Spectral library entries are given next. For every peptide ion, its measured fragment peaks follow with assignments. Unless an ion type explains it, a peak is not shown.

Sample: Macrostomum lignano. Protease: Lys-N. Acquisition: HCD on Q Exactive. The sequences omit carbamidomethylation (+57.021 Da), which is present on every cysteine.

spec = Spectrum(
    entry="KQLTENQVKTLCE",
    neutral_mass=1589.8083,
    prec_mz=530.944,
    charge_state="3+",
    mz_values=np.array([101.072, 101.108, 102.056, 130.050, 133.043, 148.061, 239.151, 240.135, 257.161, 290.081, 308.091, 343.235, 353.218, 357.693, 370.245, 375.170, 421.722, 453.283, 471.294, 503.264, 576.823, 585.828, 600.338, 650.318, 714.384, 749.387, 825.414, 842.439, 924.481, 941.508]),
    intensity_values=np.array([38, 14, 72, 74, 95, 100, 17, 23, 11, 25, 46, 9, 11, 9, 24, 9, 8, 12, 14, 9, 9, 11, 22, 34, 12, 17, 10, 17, 10, 16]),
    ion=["Imm-Q", "a(1)", "Imm-E", "y(1)-H2O", "Imm-C(cam)", "y(1)", "b(2)-H2O", "b(2)-NH3", "b(2)", "y(2)-H2O", "y(2)", "int(KTL)", "b(3)-NH3", "b(6)++", "b(3)", "int(TLC)", "b(7)++", "b(4)-H2O", "b(4)", "int(KTLC)", "b(10)-H2O++", "b(10)++", "b(5)", "y(5)", "b(6)", "y(6)", "b(7)-NH3", "b(7)", "b(8)-NH3", "b(8)"]
)
Assignment confidence: 0.99

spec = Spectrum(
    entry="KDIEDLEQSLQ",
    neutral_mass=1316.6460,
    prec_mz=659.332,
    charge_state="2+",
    mz_values=np.array([101.072, 102.056, 129.066, 130.050, 147.077, 173.129, 198.088, 201.124, 216.098, 226.119, 229.119, 240.098, 242.150, 243.134, 244.129, 245.077, 258.109, 260.161, 327.130, 329.182, 339.203, 340.151, 345.141, 347.193, 357.214, 358.161, 371.192, 422.207, 457.241, 458.223, 468.244, 473.188, 486.257, 487.203, 520.749, 529.755, 583.274, 601.284, 686.375, 696.357, 714.368, 815.418, 825.401, 843.411, 953.458, 971.470, 1040.491, 1058.501, 1153.573, 1171.588]),
    intensity_values=np.array([10, 8, 3, 65, 100, 5, 9, 6, 3, 2, 4, 4, 1, 6, 7, 1, 4, 16, 4, 2, 2, 2, 1, 1, 6, 7, 1, 3, 2, 1, 3, 3, 6, 2, 4, 2, 5, 12, 3, 3, 13, 1, 2, 13, 2, 5, 10, 8, 2, 1]),
    ion=["Imm-Q", "Imm-E", "y(1)-H2O", "y(1)-NH3", "y(1)", "int(SL-CO)", "int(QS-H2O)", "int(SL)", "int(QS)", "b(2)-H2O", "int(DI)", "int(EQ-H2O)", "y(2)-H2O", "y(2)-NH3", "b(2)", "int(ED)", "int(EQ)", "y(2)", "int(EQS-H2O)", "y(3)-H2O", "b(3)-H2O", "int(DIE-H2O)", "int(EQS)", "y(3)", "b(3)", "int(DIE)", "int(LEQ)", "b(7)++", "y(4)-H2O", "y(4)-NH3", "b(4)-H2O", "int(DIED)", "b(4)", "int(EDLE)", "b(9)-H2O++", "b(9)++", "b(5)-H2O", "b(5)", "a(6)", "b(6)-H2O", "b(6)", "a(7)", "b(7)-H2O", "b(7)", "b(8)-H2O", "b(8)", "b(9)-H2O", "b(9)", "b(10)-H2O", "b(10)"]
)
Assignment confidence: 0.99

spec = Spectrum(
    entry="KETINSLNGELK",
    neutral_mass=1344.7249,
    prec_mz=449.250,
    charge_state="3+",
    mz_values=np.array([101.108, 102.056, 129.103, 130.087, 147.113, 172.072, 173.129, 183.113, 184.072, 187.072, 187.144, 197.129, 201.124, 202.082, 215.140, 228.135, 240.135, 241.119, 242.187, 258.145, 260.197, 285.156, 297.156, 300.156, 301.115, 315.167, 328.174, 337.179, 341.182, 359.193, 371.233, 389.241, 414.199, 444.282, 446.261, 454.266, 472.278, 542.298, 543.279, 560.305, 569.294, 586.321, 655.342, 656.325, 760.421]),
    intensity_values=np.array([4, 14, 71, 16, 32, 27, 20, 4, 5, 10, 10, 4, 7, 5, 10, 6, 12, 5, 7, 20, 55, 4, 4, 3, 50, 4, 13, 3, 4, 18, 9, 3, 8, 6, 29, 6, 25, 3, 27, 100, 14, 14, 20, 14, 9]),
    ion=["a(1)", "Imm-E", "y(1)-H2O", "y(1)-NH3", "y(1)", "int(NG)", "int(SL-CO)", "int(SL-H2O)", "int(NS-H2O)", "int(GE)", "int(TI-CO)", "int(TI-H2O)", "int(SL)", "int(NS)", "int(TI)", "int(IN)", "b(2)-H2O", "b(2)-NH3", "y(2)-H2O", "b(2)", "y(2)", "int(LNG)", "int(INS-H2O)", "int(GEL)", "int(NGE)", "int(INS)", "b(6)-H2O++", "b(6)++", "b(3)-H2O", "b(3)", "y(3)-H2O", "y(3)", "int(LNGE)", "a(4)", "y(4)", "b(4)-H2O", "b(4)", "y(5)-H2O", "y(5)-NH3", "y(5)", "b(5)-NH3", "b(5)", "b(6)-H2O", "b(6)-NH3", "y(7)"]
)
Assignment confidence: 0.99

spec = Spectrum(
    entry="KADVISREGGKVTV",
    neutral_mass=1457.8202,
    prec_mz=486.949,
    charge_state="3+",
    mz_values=np.array([101.108, 102.056, 118.087, 182.129, 183.113, 200.140, 201.124, 219.135, 286.141, 298.140, 315.166, 397.208, 414.238, 481.274, 507.269, 523.304, 562.807, 571.321, 572.839, 611.849, 620.855, 621.355, 630.354, 665.871, 827.474, 932.519, 1013.541, 1045.606]),
    intensity_values=np.array([13, 14, 24, 9, 21, 11, 44, 100, 24, 16, 12, 8, 14, 15, 9, 9, 17, 38, 12, 17, 12, 13, 16, 19, 20, 7, 34, 8]),
    ion=["a(1)", "Imm-E", "y(1)", "b(2)-H2O", "b(2)-NH3", "b(2)", "y(2)-H2O", "y(2)", "int(ADV)", "b(3)-NH3", "b(3)", "b(4)-NH3", "b(4)", "precursor-NH3+++", "b(10)++", "y(10)++", "b(11)-NH3++", "b(11)++", "y(11)++", "b(12)-H2O++", "b(12)++", "b(12)++ iso1", "y(12)++", "y(13)++", "y(8)-H2O", "y(9)", "b(10)", "y(10)"]
)
Assignment confidence: 0.99